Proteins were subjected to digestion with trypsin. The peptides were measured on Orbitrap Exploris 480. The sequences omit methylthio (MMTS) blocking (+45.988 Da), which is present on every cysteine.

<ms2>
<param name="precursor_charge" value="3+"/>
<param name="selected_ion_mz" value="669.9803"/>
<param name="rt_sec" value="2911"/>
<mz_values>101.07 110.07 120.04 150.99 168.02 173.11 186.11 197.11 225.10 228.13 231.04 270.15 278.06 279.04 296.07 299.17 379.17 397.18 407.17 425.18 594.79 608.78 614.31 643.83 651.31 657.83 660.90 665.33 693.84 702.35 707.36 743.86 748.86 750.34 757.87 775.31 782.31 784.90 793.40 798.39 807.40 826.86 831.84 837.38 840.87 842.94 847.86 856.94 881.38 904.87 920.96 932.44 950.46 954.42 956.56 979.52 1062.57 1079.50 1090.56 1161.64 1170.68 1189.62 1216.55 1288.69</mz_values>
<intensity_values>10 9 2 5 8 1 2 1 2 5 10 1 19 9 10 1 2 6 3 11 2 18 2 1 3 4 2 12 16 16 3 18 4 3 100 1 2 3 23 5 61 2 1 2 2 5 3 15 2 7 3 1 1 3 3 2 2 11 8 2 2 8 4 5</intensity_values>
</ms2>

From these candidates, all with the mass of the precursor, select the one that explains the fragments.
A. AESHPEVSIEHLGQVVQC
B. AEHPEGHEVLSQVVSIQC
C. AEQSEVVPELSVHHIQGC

A
b and y ions matched in the spectrum: 15 for A, 4 for B and 2 for C.

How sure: 99%
Matched peaks: 101.07 imm. Q | 110.07 imm. H | 168.02 y1 | 225.10 int SH | 228.13 int QV | 278.06 y2-H2O | 296.07 y2 | 299.17 int LGQ | 397.18 a4 | 407.17 b4-H2O | 425.18 b4 | 608.78 b11++ | 665.33 b12++ | 693.84 b13++ | 748.86 b14-H2O++ | 750.34 b7 | 757.87 b14++ | 798.39 b15-H2O++ | 807.40 b15++ | 837.38 b8 | 856.94 b16++ | 920.96 b17++ | 932.44 b9-H2O | 950.46 b9 | 1079.50 b10 | 1216.55 b11